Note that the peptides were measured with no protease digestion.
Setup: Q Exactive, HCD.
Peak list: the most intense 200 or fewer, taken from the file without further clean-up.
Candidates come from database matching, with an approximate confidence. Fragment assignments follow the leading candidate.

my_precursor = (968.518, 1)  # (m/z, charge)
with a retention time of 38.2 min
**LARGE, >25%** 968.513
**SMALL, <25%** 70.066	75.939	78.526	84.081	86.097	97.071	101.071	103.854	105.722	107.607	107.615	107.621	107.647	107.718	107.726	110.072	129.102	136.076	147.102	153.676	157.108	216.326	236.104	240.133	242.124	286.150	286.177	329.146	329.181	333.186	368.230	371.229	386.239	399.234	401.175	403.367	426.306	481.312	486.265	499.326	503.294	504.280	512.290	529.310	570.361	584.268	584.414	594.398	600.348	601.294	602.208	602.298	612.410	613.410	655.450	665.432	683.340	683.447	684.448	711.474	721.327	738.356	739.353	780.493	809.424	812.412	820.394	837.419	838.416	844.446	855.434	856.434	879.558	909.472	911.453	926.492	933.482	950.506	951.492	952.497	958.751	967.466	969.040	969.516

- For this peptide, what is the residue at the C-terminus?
  Leucine or isoleucine (L/I)

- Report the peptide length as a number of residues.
  8 residues.

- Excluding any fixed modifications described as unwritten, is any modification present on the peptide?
  No modification to report.

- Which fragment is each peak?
  y3 +HVL at 368.230, y7 at 812.412, b2 +RE at 286.150, b3 +I at 399.234, b4 +S at 486.265, b5 +D at 601.294, b6 +H at 738.356, b7 +V at 837.419, b5-NH3 at 584.268, b6-NH3 at 721.327, b7-NH3 at 820.394, a7 at 809.424, prec-H2O at 950.506, prec-NH3 at 951.492, prec at 968.513, immonium L/I at 86.097, immonium H at 110.072, b5 13C at 602.298, b6 13C at 739.353, b7 13C at 838.416, prec-NH3 13C at 952.497, prec 13C at 969.516

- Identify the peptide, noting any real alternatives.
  {"REISDHVL": "99%"}

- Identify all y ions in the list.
  y3 and y7.